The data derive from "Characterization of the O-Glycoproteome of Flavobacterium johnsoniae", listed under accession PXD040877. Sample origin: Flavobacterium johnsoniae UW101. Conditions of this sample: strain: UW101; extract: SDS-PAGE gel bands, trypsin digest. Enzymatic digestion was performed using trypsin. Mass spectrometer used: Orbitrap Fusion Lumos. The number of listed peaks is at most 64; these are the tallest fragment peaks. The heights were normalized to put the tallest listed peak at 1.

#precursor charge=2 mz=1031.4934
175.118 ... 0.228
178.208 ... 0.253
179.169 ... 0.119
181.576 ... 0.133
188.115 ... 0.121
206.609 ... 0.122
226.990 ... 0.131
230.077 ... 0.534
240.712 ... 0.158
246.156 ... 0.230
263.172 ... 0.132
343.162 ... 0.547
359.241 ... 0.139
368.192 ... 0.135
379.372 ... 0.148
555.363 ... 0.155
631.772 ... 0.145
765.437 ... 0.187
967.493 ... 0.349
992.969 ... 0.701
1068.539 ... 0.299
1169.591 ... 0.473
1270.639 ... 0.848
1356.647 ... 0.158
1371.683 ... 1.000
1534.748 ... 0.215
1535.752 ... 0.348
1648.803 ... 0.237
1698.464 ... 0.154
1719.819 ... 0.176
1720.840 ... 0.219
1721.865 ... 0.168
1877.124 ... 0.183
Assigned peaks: y1 (175.118), y2 (246.156), y3 (359.241), y5 (555.363), y7 (765.437), y9 (967.493), y10 (1068.539), y11 (1169.591), y12 (1270.639), y13 (1371.683), y14 (1534.748), y15 (1648.803), y16 (1719.819), b2 (230.077), b3 (343.162), y14 isotope (1535.752)
Assignment: NDIANYTTTTSDH(+15.99)GPVIAR (more likely than not)
Measured neutral mass: 2060.972 Da